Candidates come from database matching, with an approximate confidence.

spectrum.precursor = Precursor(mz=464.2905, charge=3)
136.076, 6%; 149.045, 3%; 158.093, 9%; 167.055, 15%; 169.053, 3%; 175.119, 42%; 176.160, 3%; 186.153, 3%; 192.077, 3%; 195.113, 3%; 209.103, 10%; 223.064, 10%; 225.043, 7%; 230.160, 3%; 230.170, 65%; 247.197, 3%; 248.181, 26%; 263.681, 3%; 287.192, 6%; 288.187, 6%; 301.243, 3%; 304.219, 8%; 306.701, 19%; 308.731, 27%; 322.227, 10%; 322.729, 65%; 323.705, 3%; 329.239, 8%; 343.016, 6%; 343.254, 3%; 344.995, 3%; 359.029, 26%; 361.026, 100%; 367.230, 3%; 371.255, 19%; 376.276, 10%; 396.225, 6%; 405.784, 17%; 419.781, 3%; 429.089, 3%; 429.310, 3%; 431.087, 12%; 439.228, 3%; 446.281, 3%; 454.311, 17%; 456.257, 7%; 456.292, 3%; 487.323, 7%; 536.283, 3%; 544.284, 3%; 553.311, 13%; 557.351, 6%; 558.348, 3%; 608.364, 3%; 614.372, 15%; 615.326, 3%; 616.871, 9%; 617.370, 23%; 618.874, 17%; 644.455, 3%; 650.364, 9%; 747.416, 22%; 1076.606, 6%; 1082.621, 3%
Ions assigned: 158.093 y1-NH3; 175.119 y1; 230.170 tag ion; 287.192 b1; 322.729 b2(2+); 371.255 b3(2+); 419.781 b4(2+); 439.228 y4-NH3; 456.257 y4; 536.283 y5-NH3; 553.311 y5; 644.455 b2; 650.364 y6; 747.416 y7
Peptide matches:
* (+229.16)-GK(+229.16)PPPPPSR - 99%
Precursor error: -0.1 ppm
Backbone bonds with an ion: 6 of 8
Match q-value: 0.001
Organism: Homo sapiens

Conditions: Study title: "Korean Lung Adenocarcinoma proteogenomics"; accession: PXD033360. Source organism: Homo sapiens. Conditions of this sample: material: lung tissue; clinical group: never-smoker lung adenocarcinoma without EGFR or ALK alteration; extract: tryptic peptides, high-pH reversed-phase fraction, global proteome; fraction: 11. The digest was prepared with trypsin. How were the spectra acquired? On Q Exactive, using HCD.